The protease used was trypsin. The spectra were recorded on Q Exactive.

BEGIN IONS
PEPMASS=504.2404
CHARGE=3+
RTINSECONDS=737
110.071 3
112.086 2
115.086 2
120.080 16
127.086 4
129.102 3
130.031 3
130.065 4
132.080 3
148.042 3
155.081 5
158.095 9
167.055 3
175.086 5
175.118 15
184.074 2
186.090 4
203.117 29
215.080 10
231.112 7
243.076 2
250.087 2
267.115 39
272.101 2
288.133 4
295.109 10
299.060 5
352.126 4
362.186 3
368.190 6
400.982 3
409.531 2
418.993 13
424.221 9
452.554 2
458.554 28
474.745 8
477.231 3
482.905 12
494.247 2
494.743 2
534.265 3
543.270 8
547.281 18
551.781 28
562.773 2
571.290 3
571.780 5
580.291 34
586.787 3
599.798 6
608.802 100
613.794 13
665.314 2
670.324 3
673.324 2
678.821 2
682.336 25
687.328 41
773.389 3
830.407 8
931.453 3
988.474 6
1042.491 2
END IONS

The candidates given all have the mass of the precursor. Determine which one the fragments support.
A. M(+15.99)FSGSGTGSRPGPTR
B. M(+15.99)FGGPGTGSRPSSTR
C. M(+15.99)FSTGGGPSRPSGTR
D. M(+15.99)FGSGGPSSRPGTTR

It's B: M(+15.99)FGGPGTGSRPSSTR. How many b and y ions does each candidate match? 4 for A, 9 for B, 4 for C and 6 for D.

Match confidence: almost certain, 99%
Annotation: 112.086 [imm(R-NH3)], 120.080 [imm(F)], 127.086 [GP-CO internal], 155.081 [GP internal], 175.118 [y1], 231.112 [b2-CH4SO], 267.115 [a2], 288.133 [b3-CH4SO], 295.109 [b2], 424.221 [y8(2+)], 474.745 [y9(2+)], 482.905 [parent-CH4SO(3+)], 494.247 [y10-H2O(2+)], 494.743 [y10-NH3(2+)], 543.270 [y11-NH3(2+)], 547.281 [y5], 551.781 [y11(2+)], 571.290 [y12-H2O(2+)], 571.780 [y12-NH3(2+)], 580.291 [y12(2+)], 599.798 [y13-H2O(2+)], 608.802 [y13(2+)], 673.324 [y14-H2O(2+)], 682.336 [y14(2+)], 773.389 [y7-NH3], 830.407 [y8-NH3], 931.453 [y9-NH3], 988.474 [y10-NH3]